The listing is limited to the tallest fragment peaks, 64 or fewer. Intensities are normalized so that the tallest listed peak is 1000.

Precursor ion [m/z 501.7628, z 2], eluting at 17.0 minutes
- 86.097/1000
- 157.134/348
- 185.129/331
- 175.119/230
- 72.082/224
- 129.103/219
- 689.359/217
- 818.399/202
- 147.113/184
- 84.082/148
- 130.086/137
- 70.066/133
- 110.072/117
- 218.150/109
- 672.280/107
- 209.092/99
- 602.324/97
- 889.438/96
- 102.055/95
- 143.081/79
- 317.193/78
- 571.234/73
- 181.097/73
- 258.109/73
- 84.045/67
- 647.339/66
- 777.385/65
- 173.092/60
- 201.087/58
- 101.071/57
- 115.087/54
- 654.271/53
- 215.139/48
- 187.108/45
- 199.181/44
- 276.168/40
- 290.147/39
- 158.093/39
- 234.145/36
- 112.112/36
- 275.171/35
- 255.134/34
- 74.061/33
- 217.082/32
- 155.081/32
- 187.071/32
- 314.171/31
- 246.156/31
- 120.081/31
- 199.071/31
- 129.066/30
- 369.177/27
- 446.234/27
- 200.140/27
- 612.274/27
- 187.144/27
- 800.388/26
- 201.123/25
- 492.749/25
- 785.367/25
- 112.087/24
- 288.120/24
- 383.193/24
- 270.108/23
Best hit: LAESVGEAAR (prob. 0.99)
Formula: C41H71N13O16
Calculated mass: 1001.5142 Da
Mass error: -3.1 ppm
Intensity explained: 62%
Bonds covered: 8 of 9
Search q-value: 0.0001
Measured neutral mass: 1001.511 Da
Residues the ladder does not order: V5-G6
Fragment assignments: 175.119 [y1] | 246.156 [y2] | 317.193 [y3] | 446.234 [y4] | 602.324 [y6] | 689.359 [y7] | 818.399 [y8] | 889.438 [y9] | 185.129 [b2] | 314.171 [b3] | 158.093 [y1-17] | 800.388 [y8-18] | 383.193 [b4-18] | 157.134 [a2] | 115.087 [internal AA-28] | 143.081 [internal AA] | 173.092 [internal AE-28] | 187.071 [internal GE] | 187.108 [internal SV] | 199.071 [internal ES-18] | 201.087 [internal AE] | 217.082 [internal ES] | 258.109 [internal GEA] | 270.108 [internal AES-18] | 288.120 [internal AES] | 72.082 [imm. V] | 84.045 [imm. E-18] | 86.097 [imm. L/I] | 102.055 [imm. E] | 112.087 [imm. R-17]

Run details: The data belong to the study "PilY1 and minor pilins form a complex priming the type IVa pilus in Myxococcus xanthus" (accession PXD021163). The sample was prepared from Myxococcus xanthus DK 1622. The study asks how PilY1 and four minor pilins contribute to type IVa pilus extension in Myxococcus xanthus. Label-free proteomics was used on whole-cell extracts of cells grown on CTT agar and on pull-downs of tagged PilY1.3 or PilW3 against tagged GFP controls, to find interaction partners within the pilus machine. Experimental condition: strain: DK1622 derivative. Digestion of the proteins employed trypsin. The mass spectrometer was Q Exactive.